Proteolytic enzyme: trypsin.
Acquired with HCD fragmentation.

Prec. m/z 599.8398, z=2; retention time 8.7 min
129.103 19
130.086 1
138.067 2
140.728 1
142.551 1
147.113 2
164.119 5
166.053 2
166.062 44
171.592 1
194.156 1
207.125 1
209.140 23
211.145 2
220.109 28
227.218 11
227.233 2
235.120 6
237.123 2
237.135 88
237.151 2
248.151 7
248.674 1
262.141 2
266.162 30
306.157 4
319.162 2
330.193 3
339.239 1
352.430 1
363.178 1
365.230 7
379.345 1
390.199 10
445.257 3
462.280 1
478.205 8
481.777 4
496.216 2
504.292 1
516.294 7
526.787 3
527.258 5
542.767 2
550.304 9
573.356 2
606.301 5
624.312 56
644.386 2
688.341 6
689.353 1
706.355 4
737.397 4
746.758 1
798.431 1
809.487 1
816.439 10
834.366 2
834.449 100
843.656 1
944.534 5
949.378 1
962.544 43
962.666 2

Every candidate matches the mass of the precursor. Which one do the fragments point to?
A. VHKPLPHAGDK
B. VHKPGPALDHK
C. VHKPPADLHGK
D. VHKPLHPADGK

Chosen: A (VHKPLPHAGDK).

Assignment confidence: 0.99
Matched peaks: 147.113 y(1) +K, 262.141 y(2) +D, 319.162 y(3) +G, 390.199 y(4) +A, 527.258 y(5) +H, 624.312 y(6) +P, 737.397 y(7) +L, 834.449 y(8) +P, 962.544 y(9) +K, 481.777 y(9)(2+), 550.304 y(10)(2+) +H, 237.135 b(2) +VH, 365.230 b(3) +K, 462.280 b(4) +P, 809.487 b(7) +LPH, 526.787 b(10)(2+) +AGD, 129.103 y(1)-18, 130.086 y(1)-17, 606.301 y(6)-18, 816.439 y(8)-18, 944.534 y(9)-18, 445.257 b(4)-17, 209.140 a(2), 207.125 PH-28 internal, 211.145 PL internal, 235.120 PH internal, 266.162 HK internal, 306.157 PHA internal, 339.239 KPL internal, 363.178 PHAG internal, 478.205 PHAGD internal, 516.294 PLPHA internal